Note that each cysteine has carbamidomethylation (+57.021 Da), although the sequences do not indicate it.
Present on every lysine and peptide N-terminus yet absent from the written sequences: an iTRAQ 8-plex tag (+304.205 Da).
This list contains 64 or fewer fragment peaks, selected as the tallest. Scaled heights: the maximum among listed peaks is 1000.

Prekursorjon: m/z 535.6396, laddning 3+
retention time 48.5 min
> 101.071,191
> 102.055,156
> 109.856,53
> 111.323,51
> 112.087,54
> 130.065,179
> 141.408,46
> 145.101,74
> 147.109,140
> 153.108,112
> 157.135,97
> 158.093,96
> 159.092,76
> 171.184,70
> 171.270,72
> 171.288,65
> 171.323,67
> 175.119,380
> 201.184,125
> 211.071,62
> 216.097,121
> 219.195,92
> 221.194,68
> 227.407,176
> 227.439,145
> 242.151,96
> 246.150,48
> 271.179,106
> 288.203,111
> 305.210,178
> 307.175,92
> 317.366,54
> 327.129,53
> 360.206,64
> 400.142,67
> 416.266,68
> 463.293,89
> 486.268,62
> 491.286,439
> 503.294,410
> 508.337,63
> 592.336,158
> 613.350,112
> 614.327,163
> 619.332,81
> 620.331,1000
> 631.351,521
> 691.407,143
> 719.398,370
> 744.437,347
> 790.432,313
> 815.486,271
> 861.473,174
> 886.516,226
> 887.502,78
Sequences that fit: {"WEVAALQSQLR": 0.99}
Mods: only the fixed ones | Calculated mass: 1603.8989 Da | Mass error: -1.2 ppm | Matched intensity: 75% | Backbone bonds with an ion: 10 of 10 | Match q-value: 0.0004 | Neutral mass: 1603.897 Da
Fragment ions: {"101.071": "Imm-Q", "102.055": "Imm-E", "112.087": "Imm-R-NH3", "158.093": "y1-NH3", "159.092": "Imm-W", "175.119": "y1", "216.097": "internal QS", "242.151": "internal LQ", "271.179": "y2-NH3", "288.203": "y2", "305.210": "intact tag", "307.175": "y5-H2O++", "416.266": "y3", "463.293": "a1", "486.268": "y4-NH3", "491.286": "b1", "503.294": "y4", "592.336": "a2", "613.350": "y5-H2O", "614.327": "y5-NH3", "620.331": "b2", "631.351": "y5", "691.407": "a3", "719.398": "b3", "744.437": "y6", "790.432": "b4", "815.486": "y7", "861.473": "b5", "886.516": "y8"}

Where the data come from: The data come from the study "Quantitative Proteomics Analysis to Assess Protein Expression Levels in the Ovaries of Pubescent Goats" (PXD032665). Species: Capra hircus. Protein digestion was performed with trypsin. Instrument for these spectra: Q Exactive HF.